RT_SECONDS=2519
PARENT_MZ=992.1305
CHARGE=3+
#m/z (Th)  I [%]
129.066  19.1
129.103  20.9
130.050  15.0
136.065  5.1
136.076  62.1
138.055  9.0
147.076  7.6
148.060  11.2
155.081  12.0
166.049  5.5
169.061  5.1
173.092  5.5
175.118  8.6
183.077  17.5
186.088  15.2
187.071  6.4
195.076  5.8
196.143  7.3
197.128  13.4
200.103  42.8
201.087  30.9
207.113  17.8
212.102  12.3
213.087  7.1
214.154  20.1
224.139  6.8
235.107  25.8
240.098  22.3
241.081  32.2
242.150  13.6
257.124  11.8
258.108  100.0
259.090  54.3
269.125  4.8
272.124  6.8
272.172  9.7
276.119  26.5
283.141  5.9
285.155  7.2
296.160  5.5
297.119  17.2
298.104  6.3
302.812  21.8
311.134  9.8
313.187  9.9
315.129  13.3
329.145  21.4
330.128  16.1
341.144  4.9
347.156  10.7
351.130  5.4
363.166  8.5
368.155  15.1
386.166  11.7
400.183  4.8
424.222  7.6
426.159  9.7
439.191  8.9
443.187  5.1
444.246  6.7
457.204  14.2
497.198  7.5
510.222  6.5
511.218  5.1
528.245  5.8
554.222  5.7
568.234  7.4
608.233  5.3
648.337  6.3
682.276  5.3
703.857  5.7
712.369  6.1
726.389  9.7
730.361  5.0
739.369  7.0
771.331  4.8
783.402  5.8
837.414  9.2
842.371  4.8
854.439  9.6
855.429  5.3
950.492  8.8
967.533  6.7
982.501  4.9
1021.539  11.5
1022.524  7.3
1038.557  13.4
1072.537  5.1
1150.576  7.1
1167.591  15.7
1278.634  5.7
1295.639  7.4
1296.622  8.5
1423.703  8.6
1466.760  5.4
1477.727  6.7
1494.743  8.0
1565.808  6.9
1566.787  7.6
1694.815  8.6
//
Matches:
#1 QLAEQQRIAEQQAAEGQEGAGAEAYAQE, tentative
#2 QLAEQQRLAEQQAAEGQEGAGAEAYAQE, tentative
Leucine and isoleucine cannot be told apart here.
Precursor neutral mass: 2973.370 Da
Fragment annotation for the leading candidate: {"y2-H2O": 258.11, "imm. Y": 136.08, "y2-NH3": 259.09, "int. QA": 200.10, "int. AE": 201.09, "y2": 276.12, "int. AY": 235.11, "y3-H2O": 329.15, "a2": 214.15, "int. GA": 129.07, "int. AY-CO": 207.11, "int. AE-H2O": 183.08, "int. EGQ-H2O": 297.12, "y3-NH3": 330.13, "b10": 1167.59, "int. GQ": 186.09, "int. EQQ-H2O": 368.16, "y1-H2O": 130.05, "int. AEQQ": 457.20, "b2": 242.15, "b9": 1038.56, "int. EGQ": 315.13, "int. QQ": 257.12, "int. EQQ": 386.17, "b9-NH3": 1021.54, "y1": 148.06, "y3": 347.16, "b3": 313.19, "b7": 854.44, "b7-NH3": 837.41, "b8-NH3": 950.49, "b12": 1423.70, "b15": 1694.82, "int. YAQ": 363.17, "b13": 1494.74, "b4-H2O": 424.22, "b10-NH3": 1150.58, "b13-NH3^2+": 739.37, "b14": 1565.81, "b2-H2O": 224.14, "int. AAE": 272.12, "b13-NH3": 1477.73, "b8": 967.53, "y4": 510.22, "int. EG": 187.07, "b11^2+": 648.34, "b12^2+": 712.37, "b14^2+": 783.40, "b12-NH3^2+": 703.86, "b11-NH3": 1278.63, "int. AE-CO": 173.09, "b3-NH3": 296.16, "a13": 1466.76, "int. EG-H2O": 169.06, "int. QAAE": 400.18}

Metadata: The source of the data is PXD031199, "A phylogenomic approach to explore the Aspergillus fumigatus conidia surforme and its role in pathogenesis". Recorded for this sample: material: conidial surface peptides (trypsin shaving); medium: potato dextrose agar. Proteolytic enzyme: trypsin. The spectra were recorded on Q Exactive HF.